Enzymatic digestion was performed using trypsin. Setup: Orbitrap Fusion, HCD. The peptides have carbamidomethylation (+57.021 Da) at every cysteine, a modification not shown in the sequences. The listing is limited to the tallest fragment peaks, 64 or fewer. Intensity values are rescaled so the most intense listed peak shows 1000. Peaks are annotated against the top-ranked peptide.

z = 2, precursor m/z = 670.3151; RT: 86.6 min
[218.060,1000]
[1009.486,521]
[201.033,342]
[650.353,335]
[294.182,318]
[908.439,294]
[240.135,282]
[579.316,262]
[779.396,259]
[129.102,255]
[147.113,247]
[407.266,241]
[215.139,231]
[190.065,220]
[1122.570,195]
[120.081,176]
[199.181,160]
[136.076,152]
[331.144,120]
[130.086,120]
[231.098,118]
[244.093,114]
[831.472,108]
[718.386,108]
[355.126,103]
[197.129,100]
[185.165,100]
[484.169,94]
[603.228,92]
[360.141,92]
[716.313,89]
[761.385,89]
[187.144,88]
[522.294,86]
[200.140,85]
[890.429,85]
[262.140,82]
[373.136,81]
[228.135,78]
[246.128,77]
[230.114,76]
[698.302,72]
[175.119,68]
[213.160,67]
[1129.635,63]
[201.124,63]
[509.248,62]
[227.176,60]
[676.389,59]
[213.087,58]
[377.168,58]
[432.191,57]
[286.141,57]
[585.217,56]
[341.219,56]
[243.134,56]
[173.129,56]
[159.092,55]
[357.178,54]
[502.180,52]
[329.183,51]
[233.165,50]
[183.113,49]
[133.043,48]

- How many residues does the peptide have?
  12 amino acid residues.

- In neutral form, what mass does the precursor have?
  1338.616 Da, where the mass equals 2 times (m/z − 1.00728).

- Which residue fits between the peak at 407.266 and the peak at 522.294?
  Gap of 115.028 observed, consistent with residue mass 115.027 for aspartate (D).

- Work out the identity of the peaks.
  y1 = 147.113 | y2 = 294.182 | y3 = 407.266 | y4 = 522.294 | y5 = 579.316 | y6 = 650.353 | y7 = 779.396 | y8 = 908.439 | y9 = 1009.486 | y10 = 1122.570 | b2 = 218.060 | b3 = 331.144 | b4 = 432.191 | y1-H2O = 129.102 | y1-NH3 = 130.086 | y7-H2O = 761.385 | y8-H2O = 890.429 | a2 = 190.065 | int(LT-CO) = 187.144 | int(LT-H2O) = 197.129 | int(TE-H2O) = 213.087 | int(LT) = 215.139 | int(TE) = 231.098 | int(AGD) = 244.093 | int(GDL) = 286.141 | int(AGDL) = 357.178 | int(TEE) = 360.141 | int(EAGD) = 373.136 | imm F = 120.081 | imm C(cam) = 133.043

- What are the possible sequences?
  GCLTEEAGDLFK
Confidence: near certain

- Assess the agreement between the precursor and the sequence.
  Referenced to the computed m/z of 670.3136, the error is +2.3 ppm.

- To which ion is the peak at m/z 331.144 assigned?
  The peak at m/z 331.144 is the ion b3, which here means the first 3 residues (GCL), charge 1+.